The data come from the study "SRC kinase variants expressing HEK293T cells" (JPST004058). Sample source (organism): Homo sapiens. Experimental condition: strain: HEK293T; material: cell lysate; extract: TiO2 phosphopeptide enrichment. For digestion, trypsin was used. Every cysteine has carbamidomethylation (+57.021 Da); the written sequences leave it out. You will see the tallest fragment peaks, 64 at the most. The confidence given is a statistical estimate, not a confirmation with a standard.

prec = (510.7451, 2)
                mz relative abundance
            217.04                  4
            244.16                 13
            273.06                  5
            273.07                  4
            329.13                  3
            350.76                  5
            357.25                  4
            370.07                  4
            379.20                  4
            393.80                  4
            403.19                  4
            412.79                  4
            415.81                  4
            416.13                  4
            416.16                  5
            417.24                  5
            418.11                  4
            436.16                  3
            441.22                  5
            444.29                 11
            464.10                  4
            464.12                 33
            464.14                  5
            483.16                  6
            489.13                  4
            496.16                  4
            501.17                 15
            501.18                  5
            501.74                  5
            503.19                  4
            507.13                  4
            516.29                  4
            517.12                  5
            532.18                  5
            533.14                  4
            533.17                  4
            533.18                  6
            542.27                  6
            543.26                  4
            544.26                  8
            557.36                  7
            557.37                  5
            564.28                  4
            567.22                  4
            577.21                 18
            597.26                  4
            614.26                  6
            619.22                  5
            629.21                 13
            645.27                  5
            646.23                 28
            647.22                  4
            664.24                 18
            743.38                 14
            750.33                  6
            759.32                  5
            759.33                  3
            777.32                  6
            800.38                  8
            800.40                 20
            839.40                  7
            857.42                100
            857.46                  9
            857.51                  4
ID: YGY[+79.9663]LSLPK [very high]
Modified residues: phosphorylation on Y3
Formula: C46H70N9O15P
Calculated mass: 1019.4729 Da
Mass error: +2.7 ppm
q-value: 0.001
Protein match: Alpha-catulin (CTNNAL1, Q9UBT7)
Protein's organism: Homo sapiens
Order taken from the database: P7-K8
Explained peaks:
244.16  y2
357.25  y3
444.29  y4
464.12  b3
501.18  int. GY[+79.9663]LS
501.74  parent-H2O++
557.37  y5
577.21  b4
646.23  b5-H2O
664.24  b5
759.32  b6-H2O
777.32  b6
800.40  y6
839.40  y7-H2O
857.42  y7